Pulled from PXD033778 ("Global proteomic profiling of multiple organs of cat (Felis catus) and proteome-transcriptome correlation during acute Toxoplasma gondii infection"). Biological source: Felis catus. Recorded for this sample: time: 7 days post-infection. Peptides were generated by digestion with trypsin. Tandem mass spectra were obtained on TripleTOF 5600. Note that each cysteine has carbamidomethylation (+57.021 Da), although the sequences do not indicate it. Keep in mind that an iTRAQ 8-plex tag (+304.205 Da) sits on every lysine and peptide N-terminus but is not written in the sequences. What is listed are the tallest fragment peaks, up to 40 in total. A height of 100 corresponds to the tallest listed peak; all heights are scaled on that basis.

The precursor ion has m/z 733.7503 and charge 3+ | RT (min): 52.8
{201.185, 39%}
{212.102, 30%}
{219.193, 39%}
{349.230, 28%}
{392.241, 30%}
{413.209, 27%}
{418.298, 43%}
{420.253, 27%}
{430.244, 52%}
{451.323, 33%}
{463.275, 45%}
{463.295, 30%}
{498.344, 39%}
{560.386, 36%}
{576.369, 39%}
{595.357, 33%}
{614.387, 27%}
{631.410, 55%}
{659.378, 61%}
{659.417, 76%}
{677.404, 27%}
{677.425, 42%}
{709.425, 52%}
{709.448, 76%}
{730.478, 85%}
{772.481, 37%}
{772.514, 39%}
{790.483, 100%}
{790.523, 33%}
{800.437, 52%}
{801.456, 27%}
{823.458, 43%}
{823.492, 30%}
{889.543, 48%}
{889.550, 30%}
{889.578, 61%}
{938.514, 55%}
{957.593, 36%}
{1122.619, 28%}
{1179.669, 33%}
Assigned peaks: y(4) = 498.34; y(6) = 709.43; y(7) = 823.49; y(8) = 938.51; y(10) = 1122.62; y(11) = 1179.67; b(1) = 392.24; b(2) = 463.28; b(3) = 576.37; b(4) = 677.40; b(5) = 790.48; b(6) = 889.58; y(5)-NH3 = 595.36; b(5)-H2O = 772.48
Call: SALTLVMGALDNPNPILR
Confidence: near certain
Theoretical neutral mass: 2198.2400 Da | Error: -5.0 ppm | Share of listed intensity explained: 35% | Bonds covered: 12 of 17 | Protein match: HEAT repeat containing 5B (HEATR5B, A0ABI7XKW5) | Taxon: Felis catus